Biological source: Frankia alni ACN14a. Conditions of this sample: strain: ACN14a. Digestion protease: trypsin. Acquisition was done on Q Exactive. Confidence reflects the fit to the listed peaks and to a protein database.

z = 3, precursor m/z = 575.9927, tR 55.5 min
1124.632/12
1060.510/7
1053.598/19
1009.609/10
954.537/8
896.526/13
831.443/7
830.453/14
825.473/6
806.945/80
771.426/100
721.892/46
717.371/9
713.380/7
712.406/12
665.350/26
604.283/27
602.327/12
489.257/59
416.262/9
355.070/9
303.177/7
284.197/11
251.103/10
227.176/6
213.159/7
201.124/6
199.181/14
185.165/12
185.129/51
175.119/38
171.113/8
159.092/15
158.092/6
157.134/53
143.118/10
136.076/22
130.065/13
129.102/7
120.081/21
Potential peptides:
1. IAVLLRDDLLDWQR	0.99
PTMs: none; Elemental formula: C78H128N22O22; Error: -0.6 ppm; Bonds covered: 11 of 13; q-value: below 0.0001; Organism: Frankia alni; Order not shown by the fragments: L5-R6
Ions assigned: {"y12(2+)": 771.426, "y13(2+)": 806.945, "y3": 489.257, "a2": 157.134, "b2": 185.129, "y11(2+)": 721.892, "y1": 175.119, "y4": 604.283, "y10(2+)": 665.350, "imm W": 159.092, "y6": 830.453, "int. LL-28": 199.181, "b8": 896.526, "int. VL-28": 185.165, "b12(2+)": 712.406, "b3": 284.197, "b9": 1009.609, "int. AV-28": 143.118, "y5": 717.371, "int. AV": 171.113, "y8": 1060.510, "int. VL": 213.159, "y11-17(2+)": 713.380, "y2": 303.177, "int. LL": 227.176, "y1-17": 158.092}